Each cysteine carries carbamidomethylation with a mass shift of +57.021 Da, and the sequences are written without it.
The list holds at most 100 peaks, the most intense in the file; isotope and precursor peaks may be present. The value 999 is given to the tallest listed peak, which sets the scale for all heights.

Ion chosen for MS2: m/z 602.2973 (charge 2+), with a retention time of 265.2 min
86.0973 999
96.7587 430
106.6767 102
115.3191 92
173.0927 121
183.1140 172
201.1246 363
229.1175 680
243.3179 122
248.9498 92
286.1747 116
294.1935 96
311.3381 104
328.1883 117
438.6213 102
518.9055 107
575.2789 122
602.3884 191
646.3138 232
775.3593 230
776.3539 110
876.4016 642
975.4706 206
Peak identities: 575.2789 -> y5, 646.3138 -> y6, 775.3593 -> y7, 876.4016 -> y8, 975.4706 -> y9, 229.1175 -> b2, 328.1883 -> b3, 201.1246 -> a2, 86.0973 -> Imm-L/I
Peptide: IDVTEAEAEAR (very high, 99%)
Molecular formula: C49H82N14O21
Precursor error: +1.8 ppm
Backbone bonds with an ion: 5 of 10
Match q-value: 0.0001
Protein match: E1 ubiquitin-activating enzyme (TRIADDRAFT_25768, B3RWM5)
Residues whose order the peaks leave open: I1-D2, E7-R11

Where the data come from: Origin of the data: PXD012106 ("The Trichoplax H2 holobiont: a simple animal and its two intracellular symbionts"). The biological material was derived from Trichoplax sp. H2. Conditions of this sample: material: whole animals. enzyme=trypsin. Which instrument and fragmentation? Q Exactive and HCD.